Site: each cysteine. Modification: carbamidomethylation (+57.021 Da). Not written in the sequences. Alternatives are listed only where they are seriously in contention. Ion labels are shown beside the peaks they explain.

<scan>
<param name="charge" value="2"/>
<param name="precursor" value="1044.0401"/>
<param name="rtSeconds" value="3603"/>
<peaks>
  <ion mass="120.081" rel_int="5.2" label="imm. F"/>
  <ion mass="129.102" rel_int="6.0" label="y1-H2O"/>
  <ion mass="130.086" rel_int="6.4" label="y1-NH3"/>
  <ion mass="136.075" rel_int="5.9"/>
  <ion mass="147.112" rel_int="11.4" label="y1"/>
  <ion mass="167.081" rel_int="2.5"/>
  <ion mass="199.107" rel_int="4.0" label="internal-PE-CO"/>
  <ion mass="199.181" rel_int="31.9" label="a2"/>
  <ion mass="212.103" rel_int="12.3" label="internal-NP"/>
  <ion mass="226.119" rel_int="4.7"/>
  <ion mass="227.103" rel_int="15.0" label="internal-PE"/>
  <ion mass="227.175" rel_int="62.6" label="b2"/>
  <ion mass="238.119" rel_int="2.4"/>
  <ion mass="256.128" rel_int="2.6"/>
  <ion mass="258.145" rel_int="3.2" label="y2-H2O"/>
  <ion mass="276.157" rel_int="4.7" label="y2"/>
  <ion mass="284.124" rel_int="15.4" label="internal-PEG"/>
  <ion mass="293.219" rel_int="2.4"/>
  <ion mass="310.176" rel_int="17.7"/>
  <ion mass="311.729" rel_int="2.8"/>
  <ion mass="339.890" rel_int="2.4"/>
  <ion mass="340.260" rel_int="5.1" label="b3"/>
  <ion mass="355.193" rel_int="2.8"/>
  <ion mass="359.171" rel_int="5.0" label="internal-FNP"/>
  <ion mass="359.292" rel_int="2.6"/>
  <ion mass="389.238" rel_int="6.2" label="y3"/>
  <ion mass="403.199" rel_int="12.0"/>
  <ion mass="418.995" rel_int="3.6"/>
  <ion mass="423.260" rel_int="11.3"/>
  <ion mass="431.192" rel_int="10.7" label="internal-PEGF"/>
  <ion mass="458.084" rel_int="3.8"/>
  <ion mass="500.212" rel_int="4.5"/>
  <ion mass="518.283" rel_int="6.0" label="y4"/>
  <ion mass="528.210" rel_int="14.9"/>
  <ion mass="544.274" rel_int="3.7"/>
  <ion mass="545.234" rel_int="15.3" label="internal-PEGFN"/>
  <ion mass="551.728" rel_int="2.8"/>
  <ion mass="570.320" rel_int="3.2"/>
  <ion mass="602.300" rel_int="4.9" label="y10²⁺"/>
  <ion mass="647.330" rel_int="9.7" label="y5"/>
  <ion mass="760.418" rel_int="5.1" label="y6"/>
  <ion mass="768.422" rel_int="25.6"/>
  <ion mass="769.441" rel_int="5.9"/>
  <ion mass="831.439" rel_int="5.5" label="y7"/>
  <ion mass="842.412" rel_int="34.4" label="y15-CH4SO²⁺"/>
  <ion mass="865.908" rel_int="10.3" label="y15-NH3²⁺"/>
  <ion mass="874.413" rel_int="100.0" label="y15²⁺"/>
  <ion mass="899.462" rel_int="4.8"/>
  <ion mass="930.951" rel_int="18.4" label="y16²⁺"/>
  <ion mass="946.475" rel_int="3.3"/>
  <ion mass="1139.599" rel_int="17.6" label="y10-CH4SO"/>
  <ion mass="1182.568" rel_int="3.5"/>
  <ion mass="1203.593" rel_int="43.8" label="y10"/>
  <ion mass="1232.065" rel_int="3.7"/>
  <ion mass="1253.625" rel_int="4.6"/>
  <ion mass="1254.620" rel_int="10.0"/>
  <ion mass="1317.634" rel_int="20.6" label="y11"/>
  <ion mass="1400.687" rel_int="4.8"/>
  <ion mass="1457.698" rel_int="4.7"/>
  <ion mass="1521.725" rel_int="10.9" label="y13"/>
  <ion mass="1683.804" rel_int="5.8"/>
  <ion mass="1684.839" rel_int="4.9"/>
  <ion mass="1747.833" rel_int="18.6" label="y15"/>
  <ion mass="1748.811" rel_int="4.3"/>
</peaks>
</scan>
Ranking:
* ILLPEGFNPM(+15.99)QALEELEK | 0.99
Formula: C94H151N21O30S
Monoisotopic mass: 2086.0656 Da
Share of listed intensity explained: 73%
Bonds covered: 12 of 17
Protein's organism: Homo sapiens
Order taken from the database: P4-E5, G6-F7, P9-Q11

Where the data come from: The sample under study is from Homo sapiens. Proteolytic enzyme: trypsin. Ions fragmented via HCD.